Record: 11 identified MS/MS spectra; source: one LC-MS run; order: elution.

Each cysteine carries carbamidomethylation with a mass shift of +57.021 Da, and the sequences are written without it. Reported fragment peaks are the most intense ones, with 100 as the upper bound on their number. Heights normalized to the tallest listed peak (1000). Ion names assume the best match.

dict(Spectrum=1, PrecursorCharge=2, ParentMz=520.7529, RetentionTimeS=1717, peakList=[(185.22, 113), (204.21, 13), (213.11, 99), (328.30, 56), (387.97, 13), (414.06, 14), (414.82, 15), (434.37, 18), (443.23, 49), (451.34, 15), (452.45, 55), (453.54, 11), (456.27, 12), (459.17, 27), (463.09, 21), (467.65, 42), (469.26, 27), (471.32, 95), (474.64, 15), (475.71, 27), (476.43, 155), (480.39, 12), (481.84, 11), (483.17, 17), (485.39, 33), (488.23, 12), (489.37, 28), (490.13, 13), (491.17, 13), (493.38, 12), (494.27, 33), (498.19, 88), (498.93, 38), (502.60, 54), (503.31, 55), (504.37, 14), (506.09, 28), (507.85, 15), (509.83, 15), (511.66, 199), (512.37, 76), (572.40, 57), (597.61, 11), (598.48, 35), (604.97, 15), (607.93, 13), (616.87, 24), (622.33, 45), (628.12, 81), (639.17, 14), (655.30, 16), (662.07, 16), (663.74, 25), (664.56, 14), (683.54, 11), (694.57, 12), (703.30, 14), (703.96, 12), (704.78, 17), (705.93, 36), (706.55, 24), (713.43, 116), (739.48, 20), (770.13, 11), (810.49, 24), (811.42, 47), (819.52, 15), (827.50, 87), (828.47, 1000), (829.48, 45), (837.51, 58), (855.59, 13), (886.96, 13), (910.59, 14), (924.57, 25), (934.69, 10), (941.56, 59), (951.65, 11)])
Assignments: 185.22 [a2] | 213.11 [b2] | 328.30 [b3] | 443.23 [b4] | 469.26 [y4] | 471.32 [y8++] | 476.43 [b8++] | 511.66 [p-H2O++] | 572.40 [b5] | 598.48 [y5] | 713.43 [y6] | 810.49 [y7-H2O] | 811.42 [y7-NH3] | 828.47 [y7] | 829.48 [y7 13C] | 837.51 [b7] | 924.57 [y8-NH3] | 941.56 [y8]
Hits: {"VLDDEK(+8.01)ENA": "99%"}
Share of listed intensity explained: 61%

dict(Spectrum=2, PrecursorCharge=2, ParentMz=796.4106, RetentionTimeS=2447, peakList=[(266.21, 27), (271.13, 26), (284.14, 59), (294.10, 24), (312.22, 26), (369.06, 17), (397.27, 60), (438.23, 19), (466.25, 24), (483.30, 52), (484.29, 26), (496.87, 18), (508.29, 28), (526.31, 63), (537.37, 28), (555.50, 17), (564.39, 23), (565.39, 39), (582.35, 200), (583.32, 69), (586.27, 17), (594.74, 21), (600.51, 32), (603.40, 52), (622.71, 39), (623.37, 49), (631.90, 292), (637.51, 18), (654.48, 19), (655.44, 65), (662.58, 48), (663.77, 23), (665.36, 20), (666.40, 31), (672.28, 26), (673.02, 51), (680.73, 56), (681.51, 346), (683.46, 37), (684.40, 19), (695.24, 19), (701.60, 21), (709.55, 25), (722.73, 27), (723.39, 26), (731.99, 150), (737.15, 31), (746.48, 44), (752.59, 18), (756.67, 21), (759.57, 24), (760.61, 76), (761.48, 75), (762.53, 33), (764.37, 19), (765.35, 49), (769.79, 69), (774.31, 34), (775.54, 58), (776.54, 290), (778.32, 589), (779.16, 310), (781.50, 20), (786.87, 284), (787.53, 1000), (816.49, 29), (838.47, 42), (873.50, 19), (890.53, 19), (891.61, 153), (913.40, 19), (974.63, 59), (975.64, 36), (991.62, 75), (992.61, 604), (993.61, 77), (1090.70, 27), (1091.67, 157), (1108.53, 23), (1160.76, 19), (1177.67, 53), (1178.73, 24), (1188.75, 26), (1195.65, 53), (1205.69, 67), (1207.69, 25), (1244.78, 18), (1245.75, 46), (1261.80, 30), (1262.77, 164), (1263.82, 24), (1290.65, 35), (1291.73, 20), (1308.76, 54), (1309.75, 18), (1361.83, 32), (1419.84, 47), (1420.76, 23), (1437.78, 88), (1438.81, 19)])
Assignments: 266.21 [y2-H2O] | 312.22 [b3-H2O] | 397.27 [y3] | 483.30 [b5-H2O] | 508.29 [y4-H2O] | 526.31 [y4] | 582.35 [b6-H2O] | 600.51 [b6] | 603.40 [y10++] | 631.90 [y11++] | 662.58 [y5] | 663.77 [y5 13C] | 681.51 [y12++] | 683.46 [b7-H2O] | 731.99 [y13++] | 759.57 [y6-NH3] | 776.54 [y6] | 787.53 [p-H2O++] | 816.49 [b8] | 873.50 [y7-H2O] | 891.61 [y7] | 974.63 [y8-H2O] | 992.61 [y8] | 993.61 [y8 13C] | 1091.67 [y9] | 1177.67 [b11-H2O] | 1188.75 [y10-NH3] | 1195.65 [b11] | 1205.69 [y10] | 1245.75 [y11-NH3] | 1262.77 [y11] | 1263.82 [y11 13C] | 1290.65 [b12-H2O] | 1308.76 [b12] | 1309.75 [b12 13C] | 1361.83 [y12] | 1419.84 [b13-H2O] | 1437.78 [b13] | 1438.81 [b13 13C]
Hits: {"ETVGNVTDNK(+8.01)ELEK(+8.01)": "99%"}
Share of listed intensity explained: 60%
Taxon: Staphylococcus aureus

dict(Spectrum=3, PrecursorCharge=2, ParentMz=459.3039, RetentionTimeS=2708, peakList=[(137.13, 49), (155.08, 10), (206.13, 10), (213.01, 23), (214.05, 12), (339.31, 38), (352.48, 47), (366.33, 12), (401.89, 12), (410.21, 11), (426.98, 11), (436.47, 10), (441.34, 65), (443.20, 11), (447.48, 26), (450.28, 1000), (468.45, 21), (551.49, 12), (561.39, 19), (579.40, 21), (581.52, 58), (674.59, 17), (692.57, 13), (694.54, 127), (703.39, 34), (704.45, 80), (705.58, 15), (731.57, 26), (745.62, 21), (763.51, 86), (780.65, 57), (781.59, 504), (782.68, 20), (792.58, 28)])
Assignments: 137.13 [y1-H2O] | 339.31 [y3] | 450.28 [p-H2O++] | 468.45 [y4] | 561.39 [b5-H2O] | 579.40 [b5] | 581.52 [y5] | 694.54 [y6] | 745.62 [b7-H2O] | 763.51 [b7] | 781.59 [y7] | 782.68 [y7 13C]
Hits: {"K(+8.01)SIIELAK(+8.01)": "99%"}
Share of listed intensity explained: 78%
Taxon: Staphylococcus aureus

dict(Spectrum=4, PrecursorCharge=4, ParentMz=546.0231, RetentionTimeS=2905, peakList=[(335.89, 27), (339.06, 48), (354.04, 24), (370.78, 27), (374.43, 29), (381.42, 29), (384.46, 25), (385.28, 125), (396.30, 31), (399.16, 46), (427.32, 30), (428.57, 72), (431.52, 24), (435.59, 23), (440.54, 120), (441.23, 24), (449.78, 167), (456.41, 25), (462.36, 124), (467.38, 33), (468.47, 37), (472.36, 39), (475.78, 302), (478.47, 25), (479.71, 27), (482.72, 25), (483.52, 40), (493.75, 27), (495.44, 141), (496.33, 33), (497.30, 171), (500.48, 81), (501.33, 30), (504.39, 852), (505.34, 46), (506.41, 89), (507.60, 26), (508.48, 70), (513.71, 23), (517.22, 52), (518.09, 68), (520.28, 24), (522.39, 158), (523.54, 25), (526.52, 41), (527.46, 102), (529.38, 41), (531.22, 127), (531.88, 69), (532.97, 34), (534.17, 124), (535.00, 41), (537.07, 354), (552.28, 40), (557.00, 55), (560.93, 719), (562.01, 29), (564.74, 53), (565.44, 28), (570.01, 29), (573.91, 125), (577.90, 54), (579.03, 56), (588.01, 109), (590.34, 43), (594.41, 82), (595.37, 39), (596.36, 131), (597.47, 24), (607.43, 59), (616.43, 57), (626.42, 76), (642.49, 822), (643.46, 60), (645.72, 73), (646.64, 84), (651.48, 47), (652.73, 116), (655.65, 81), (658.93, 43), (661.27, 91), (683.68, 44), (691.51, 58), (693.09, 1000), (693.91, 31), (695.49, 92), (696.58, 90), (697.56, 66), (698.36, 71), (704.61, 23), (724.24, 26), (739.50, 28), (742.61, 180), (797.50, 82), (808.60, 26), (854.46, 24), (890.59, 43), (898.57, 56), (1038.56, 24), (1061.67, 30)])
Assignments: 449.78 [b9++] | 462.36 [y13+++] | 475.78 [y9++] | 495.44 [y14+++ or y10-H2O++] | 504.39 [y10++] | 522.39 [b10-H2O++] | 531.22 [b10++] | 560.93 [y11++] | 588.01 [b11++] | 594.41 [y5-NH3] | 595.37 [y5-NH3 13C] | 642.49 [y12++] | 693.09 [y13++] | 698.36 [b7] | 739.50 [y7] | 742.61 [y14++] | 797.50 [b8]
Hits: {"AK(+8.01)DGASCVTYIGPNGAGHYVK(+8.01)": "99%"}
Share of listed intensity explained: 52%
Taxon: Staphylococcus aureus

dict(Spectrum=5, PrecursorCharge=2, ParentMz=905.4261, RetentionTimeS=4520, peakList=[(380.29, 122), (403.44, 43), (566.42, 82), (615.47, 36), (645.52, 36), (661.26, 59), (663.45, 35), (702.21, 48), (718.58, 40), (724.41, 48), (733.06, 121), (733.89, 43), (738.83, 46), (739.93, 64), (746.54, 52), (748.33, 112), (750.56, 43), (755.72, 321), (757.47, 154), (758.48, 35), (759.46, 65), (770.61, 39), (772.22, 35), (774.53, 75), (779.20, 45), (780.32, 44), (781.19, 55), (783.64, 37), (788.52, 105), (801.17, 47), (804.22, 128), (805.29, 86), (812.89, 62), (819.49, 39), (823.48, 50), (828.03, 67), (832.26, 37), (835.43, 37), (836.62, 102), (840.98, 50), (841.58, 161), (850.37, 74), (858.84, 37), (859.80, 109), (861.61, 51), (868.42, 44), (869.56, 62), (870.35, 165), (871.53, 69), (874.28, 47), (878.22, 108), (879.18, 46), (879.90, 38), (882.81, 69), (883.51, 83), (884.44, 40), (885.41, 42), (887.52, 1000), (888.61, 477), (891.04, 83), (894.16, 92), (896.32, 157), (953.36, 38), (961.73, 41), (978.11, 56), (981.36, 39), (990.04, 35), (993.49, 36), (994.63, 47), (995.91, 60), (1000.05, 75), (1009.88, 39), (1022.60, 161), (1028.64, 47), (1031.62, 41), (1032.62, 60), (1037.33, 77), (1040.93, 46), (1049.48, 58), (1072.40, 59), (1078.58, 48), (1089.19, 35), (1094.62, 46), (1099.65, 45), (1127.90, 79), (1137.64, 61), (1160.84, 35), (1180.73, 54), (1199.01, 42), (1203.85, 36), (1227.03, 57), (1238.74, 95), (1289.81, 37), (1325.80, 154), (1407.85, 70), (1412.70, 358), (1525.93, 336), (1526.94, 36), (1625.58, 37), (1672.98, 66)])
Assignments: 380.29 [b3-H2O] | 403.44 [y3] | 566.42 [y4] | 645.52 [a6] | 663.45 [y11++] | 748.33 [b13++] | 788.52 [b7] | 896.32 [p-H2O++] | 1022.60 [y8] | 1137.64 [y9] | 1238.74 [y10] | 1325.80 [y11] | 1407.85 [b12] | 1412.70 [y12] | 1525.93 [y13] | 1526.94 [y13 13C] | 1672.98 [y14]
Hits: {"HFLSSTDQNTLYSMR(+10.01)": "99%"}
Share of listed intensity explained: 24%
Taxon: Staphylococcus aureus

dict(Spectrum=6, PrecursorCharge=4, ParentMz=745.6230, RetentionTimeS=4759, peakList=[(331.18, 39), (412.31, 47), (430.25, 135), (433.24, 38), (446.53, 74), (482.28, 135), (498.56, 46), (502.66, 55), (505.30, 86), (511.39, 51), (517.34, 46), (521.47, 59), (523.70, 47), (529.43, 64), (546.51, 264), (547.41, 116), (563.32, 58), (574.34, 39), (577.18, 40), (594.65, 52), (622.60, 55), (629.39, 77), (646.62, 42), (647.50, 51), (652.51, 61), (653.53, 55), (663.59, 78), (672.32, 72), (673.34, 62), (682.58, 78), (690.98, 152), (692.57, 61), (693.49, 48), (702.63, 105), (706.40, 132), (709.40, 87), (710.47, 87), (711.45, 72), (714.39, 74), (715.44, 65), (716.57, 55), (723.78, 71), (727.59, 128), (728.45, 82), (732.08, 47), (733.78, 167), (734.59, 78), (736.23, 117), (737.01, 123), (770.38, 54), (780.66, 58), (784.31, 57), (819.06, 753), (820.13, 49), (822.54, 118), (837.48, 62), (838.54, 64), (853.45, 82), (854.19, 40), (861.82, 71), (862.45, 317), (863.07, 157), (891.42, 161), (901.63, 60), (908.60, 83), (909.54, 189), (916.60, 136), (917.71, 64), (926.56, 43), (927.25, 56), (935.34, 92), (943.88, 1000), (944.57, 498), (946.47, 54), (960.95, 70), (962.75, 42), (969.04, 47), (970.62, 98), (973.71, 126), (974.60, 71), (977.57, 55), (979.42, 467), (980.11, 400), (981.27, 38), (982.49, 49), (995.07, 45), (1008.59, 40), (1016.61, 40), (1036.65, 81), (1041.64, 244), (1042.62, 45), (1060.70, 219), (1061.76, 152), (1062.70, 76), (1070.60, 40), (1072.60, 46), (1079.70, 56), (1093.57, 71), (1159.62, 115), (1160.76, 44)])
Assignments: 546.51 [y14+++] | 709.40 [b6] | 819.06 [y14++] | 822.54 [b7] | 853.45 [y15-H2O++] | 862.45 [y15++] | 891.42 [b8-H2O] | 909.54 [b8] | 926.56 [y7] | 943.88 [y16++] | 970.62 [y17-H2O++] | 979.42 [y17++] | 1093.57 [b10]
Hits: {"VTNK(+8.01)EELSLAYSPGVAEPCK(+8.01)DIYEDK(+8.01)": "90%"}
Share of listed intensity explained: 33%
Taxon: Staphylococcus aureus

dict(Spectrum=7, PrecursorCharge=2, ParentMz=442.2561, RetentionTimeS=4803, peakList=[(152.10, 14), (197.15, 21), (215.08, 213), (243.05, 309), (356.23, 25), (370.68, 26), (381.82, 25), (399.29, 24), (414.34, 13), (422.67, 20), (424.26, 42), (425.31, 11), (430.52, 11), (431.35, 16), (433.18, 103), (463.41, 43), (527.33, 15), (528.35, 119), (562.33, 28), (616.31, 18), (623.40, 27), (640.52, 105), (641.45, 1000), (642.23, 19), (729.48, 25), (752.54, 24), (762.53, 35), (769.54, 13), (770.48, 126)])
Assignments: 215.08 [a2] | 243.05 [b2] | 356.23 [b3] | 399.29 [y3] | 433.18 [p-H2O++] | 528.35 [y4] | 616.31 [b5] | 623.40 [y5-H2O] | 641.45 [y5] | 729.48 [b6] | 752.54 [y6-H2O] | 770.48 [y6]
Hits: {"LEIEMLK(+8.01)": "99%"}
Share of listed intensity explained: 81%
Taxon: Staphylococcus aureus

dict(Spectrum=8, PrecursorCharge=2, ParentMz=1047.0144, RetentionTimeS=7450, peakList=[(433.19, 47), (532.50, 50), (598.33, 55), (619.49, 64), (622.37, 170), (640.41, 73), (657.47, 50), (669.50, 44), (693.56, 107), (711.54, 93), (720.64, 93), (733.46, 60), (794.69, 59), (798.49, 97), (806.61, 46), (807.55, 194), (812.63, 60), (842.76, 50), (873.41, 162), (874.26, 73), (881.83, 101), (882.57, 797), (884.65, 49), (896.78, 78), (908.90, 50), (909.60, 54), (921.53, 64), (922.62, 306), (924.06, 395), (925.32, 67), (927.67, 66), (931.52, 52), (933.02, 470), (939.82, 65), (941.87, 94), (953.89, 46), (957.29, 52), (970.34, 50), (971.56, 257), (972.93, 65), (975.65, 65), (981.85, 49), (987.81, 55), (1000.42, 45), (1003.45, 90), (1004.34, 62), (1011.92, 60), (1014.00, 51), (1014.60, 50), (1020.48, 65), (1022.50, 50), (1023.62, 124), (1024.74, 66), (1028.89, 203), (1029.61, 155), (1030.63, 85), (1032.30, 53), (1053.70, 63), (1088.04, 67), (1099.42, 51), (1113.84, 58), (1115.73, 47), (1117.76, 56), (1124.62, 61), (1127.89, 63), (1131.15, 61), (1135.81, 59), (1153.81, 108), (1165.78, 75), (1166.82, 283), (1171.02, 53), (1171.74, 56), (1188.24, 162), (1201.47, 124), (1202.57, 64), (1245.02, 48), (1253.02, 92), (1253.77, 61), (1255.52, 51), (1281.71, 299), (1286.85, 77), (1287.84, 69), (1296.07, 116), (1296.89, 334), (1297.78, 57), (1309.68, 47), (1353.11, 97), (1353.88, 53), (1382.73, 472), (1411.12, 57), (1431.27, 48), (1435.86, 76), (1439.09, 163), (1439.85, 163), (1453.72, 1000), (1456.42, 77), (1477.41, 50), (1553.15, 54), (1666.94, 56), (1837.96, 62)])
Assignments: 532.50 [y4] | 619.49 [y5] | 622.37 [b6-H2O] | 640.41 [b6] | 693.56 [b7-H2O] | 711.54 [b7] | 720.64 [y6] | 807.55 [y7] | 812.63 [b8] | 882.57 [y16++] | 909.60 [b9-H2O] | 922.62 [y8] | 924.06 [y17-H2O++] | 927.67 [b9] | 933.02 [y17++] | 1023.62 [b10-NH3] | 1024.74 [b10-NH3 13C] | 1053.70 [y9] | 1166.82 [y10] | 1171.74 [b11] | 1281.71 [y11] | 1382.73 [y12] | 1435.86 [y13-H2O] | 1453.72 [y13] | 1666.94 [y15] | 1837.96 [b17]
Hits: {"IDTPNVATDLMDSTSYITK(+8.01)": "99%"}
Share of listed intensity explained: 49%
Taxon: Staphylococcus aureus

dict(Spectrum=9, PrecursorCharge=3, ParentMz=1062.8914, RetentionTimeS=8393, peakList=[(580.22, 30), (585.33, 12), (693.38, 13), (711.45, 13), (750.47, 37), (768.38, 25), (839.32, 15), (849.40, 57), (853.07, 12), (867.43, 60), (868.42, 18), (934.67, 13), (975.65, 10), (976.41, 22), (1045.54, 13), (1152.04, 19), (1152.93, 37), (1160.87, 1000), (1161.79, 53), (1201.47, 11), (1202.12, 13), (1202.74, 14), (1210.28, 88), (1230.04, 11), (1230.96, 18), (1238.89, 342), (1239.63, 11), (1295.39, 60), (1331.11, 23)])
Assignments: 580.22 [b5-H2O] | 750.47 [b7-H2O] | 768.38 [b7] | 849.40 [b8-H2O] | 867.43 [b8] | 868.42 [b8 13C] | 1160.87 [y21++] | 1210.28 [y22++] | 1238.89 [y23++] | 1295.39 [y24++] | 1331.11 [y25++]
Hits: {"SYFEALGVPAGQVYPIAYEK(+8.01)DAIELIADK(+8.01)": "90%"}
Share of listed intensity explained: 85%
Taxon: Staphylococcus aureus

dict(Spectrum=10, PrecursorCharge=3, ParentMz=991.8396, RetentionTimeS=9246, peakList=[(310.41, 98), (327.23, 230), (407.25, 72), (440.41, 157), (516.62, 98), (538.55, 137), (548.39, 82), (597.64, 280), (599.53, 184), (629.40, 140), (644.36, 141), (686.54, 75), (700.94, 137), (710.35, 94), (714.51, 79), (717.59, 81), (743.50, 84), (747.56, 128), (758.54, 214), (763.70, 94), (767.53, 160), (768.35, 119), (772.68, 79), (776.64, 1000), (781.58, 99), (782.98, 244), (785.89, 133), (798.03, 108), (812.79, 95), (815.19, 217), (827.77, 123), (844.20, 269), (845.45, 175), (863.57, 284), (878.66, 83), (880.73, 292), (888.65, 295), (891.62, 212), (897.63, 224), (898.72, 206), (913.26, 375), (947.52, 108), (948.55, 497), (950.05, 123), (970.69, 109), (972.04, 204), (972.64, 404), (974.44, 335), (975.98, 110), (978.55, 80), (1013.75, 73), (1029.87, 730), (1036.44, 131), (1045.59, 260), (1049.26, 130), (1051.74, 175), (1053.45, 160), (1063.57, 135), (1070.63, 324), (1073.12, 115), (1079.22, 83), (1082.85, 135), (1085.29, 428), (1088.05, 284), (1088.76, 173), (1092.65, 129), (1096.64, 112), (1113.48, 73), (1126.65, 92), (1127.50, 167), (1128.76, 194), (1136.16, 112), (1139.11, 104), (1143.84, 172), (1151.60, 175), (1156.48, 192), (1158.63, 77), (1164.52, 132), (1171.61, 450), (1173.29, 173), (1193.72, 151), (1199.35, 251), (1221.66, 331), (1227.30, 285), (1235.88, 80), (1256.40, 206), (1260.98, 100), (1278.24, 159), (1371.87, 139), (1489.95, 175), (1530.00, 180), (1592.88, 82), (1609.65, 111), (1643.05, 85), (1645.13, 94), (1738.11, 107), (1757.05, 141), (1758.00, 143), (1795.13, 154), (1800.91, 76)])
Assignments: 629.40 [y5] | 686.54 [b7] | 717.59 [y12++] | 758.54 [y6-H2O] | 776.64 [y6] | 781.58 [b8-H2O] | 782.98 [y13++] | 880.73 [b9-H2O] | 891.62 [y7] | 1013.75 [b10] | 1029.87 [y18-H2O++] | 1045.59 [y9-H2O] | 1063.57 [y9] | 1088.05 [y19++] | 1128.76 [b11] | 1158.63 [y10-H2O] | 1173.29 [b22++]
Hits: {"VTTAIEAIVDDAPIMEQIATDFLETTR(+10.01)": "99%"}
Share of listed intensity explained: 24%
Taxon: Staphylococcus aureus

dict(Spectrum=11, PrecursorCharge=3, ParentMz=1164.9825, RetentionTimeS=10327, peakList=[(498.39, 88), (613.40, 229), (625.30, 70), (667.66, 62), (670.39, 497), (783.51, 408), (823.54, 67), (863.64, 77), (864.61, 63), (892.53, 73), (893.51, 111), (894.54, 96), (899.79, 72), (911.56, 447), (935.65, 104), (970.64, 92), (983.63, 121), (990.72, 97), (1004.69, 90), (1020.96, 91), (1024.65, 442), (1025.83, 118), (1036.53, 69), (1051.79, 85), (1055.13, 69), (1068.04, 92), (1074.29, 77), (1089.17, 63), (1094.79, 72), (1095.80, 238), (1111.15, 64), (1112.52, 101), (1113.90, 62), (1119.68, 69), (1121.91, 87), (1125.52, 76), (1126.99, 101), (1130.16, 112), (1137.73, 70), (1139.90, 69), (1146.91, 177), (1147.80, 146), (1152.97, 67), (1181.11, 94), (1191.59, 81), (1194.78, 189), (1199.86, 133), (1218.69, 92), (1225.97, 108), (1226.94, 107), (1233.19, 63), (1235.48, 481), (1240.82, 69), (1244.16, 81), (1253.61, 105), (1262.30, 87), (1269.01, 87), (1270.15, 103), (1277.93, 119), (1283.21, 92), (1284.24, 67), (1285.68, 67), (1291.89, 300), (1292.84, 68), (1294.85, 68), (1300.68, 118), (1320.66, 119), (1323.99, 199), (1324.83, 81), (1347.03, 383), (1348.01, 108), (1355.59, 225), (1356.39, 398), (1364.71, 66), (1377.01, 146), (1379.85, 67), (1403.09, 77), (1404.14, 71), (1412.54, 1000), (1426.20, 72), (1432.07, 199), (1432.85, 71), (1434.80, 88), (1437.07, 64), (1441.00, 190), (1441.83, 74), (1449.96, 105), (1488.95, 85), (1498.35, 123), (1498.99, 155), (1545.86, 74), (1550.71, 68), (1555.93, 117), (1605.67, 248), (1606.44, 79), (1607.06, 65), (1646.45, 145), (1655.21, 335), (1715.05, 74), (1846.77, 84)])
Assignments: 498.39 [y4] | 613.40 [y5] | 625.30 [b6] | 670.39 [y6] | 783.51 [y7] | 893.51 [y8-H2O] | 911.56 [y8] | 935.65 [b9-NH3] | 1024.65 [y9] | 1095.80 [y10] | 1194.78 [y11] | 1199.86 [b22++] | 1235.48 [b23++] | 1262.30 [y23-H2O++] | 1291.89 [b24++] | 1347.03 [b25-H2O++] | 1412.54 [b26++] | 1432.07 [b27-H2O++] | 1434.80 [y26++] | 1441.00 [b27++] | 1498.35 [b28++] | 1555.93 [b29++] | 1605.67 [b30++] | 1655.21 [b31++] | 1715.05 [b16]
Hits: {"INNALVIDVPK(+8.01)EEGTIQLTLEVALQLGDDVVR(+10.01)": "99%"}
Share of listed intensity explained: 48%
Taxon: Staphylococcus aureus

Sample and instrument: Source species: Staphylococcus aureus subsp. aureus str. Newman. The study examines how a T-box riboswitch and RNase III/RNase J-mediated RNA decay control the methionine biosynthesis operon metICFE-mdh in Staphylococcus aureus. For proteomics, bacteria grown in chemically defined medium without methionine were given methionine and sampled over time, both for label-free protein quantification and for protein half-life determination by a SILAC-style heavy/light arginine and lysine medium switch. Digestion: trypsin. The peptide ions were fragmented by CID. Fragment m/z values are accurate only to about 0.5.